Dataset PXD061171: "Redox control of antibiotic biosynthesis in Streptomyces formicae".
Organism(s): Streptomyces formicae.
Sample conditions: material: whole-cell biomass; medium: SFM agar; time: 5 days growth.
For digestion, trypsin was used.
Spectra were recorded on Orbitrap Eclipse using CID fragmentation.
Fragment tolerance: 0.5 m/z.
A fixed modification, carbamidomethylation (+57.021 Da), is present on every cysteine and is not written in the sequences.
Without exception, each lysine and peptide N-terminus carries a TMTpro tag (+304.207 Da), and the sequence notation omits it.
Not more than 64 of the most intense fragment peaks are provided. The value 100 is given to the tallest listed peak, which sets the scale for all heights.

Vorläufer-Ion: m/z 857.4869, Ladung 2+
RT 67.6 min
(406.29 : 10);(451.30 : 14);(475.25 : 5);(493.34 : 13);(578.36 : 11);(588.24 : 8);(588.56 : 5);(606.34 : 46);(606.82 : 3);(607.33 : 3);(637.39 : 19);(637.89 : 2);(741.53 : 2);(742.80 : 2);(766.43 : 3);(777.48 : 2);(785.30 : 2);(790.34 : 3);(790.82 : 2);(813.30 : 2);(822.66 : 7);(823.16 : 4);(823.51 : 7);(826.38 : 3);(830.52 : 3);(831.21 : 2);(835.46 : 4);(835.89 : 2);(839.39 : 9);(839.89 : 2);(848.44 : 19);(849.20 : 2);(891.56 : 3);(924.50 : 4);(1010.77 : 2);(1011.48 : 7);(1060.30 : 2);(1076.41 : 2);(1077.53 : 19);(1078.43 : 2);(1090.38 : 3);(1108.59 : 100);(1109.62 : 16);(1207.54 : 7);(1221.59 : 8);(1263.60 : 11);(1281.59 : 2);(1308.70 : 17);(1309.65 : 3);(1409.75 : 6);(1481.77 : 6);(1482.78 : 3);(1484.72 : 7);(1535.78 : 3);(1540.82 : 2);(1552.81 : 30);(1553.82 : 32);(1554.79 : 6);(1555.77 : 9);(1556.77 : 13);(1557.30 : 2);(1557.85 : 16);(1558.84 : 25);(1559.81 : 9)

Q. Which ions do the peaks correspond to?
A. {"451.30": "y1", "637.39": "y2", "766.43": "y3", "823.51": "y4", "924.50": "y5", "1011.48": "y6", "1108.59": "y7", "1221.59": "y8", "1308.70": "y9", "406.29": "b1", "493.34": "b2", "606.34": "b3", "790.34": "b5", "891.56": "b6", "1077.53": "b8", "1263.60": "b9", "475.25": "b2-H2O", "588.24": "b3-H2O", "578.36": "a3", "848.44": "p-H2O²⁺", "1078.43": "b8+i", "1109.62": "y7+i", "1309.65": "y9+i"}

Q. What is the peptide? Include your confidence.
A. TSLPSTGEWK (almost certain, 99%)